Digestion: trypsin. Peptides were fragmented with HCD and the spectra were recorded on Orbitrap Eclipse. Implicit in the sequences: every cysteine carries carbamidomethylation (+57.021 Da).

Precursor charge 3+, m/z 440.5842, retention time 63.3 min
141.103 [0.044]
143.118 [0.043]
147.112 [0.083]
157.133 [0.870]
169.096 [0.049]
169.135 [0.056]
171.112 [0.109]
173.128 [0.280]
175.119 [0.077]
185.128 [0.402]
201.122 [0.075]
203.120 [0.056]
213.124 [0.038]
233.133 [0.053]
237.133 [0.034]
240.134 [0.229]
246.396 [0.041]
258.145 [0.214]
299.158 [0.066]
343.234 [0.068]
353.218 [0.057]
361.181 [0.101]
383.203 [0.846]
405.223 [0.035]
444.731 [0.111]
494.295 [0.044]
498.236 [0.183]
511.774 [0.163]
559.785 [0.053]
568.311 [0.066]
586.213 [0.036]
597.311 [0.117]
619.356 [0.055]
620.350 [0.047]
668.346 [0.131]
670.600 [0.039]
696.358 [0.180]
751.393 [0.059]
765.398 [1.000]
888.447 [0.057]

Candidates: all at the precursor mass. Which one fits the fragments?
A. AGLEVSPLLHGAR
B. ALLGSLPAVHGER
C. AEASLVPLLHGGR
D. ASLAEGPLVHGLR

It's B: ALLGSLPAVHGER. Counting the matched b and y ions gives 1 for A, 11 for B, 1 for C and 1 for D.

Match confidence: 99%
Ion assignments:
175.119: y1
361.181: y3
498.236: y4
597.311: y5
299.158: y5²⁺
668.346: y6
765.398: y7
383.203: y7²⁺
511.774: y10²⁺
568.311: y11²⁺
185.128: b2
157.133: a2
141.103: int PA-CO
143.118: int LG-CO
169.096: int PA
171.112: int LG
173.128: int SL-CO
201.122: int SL
237.133: int VH
240.134: int LGS-H2O
258.145: int LGS
405.223: int PAVH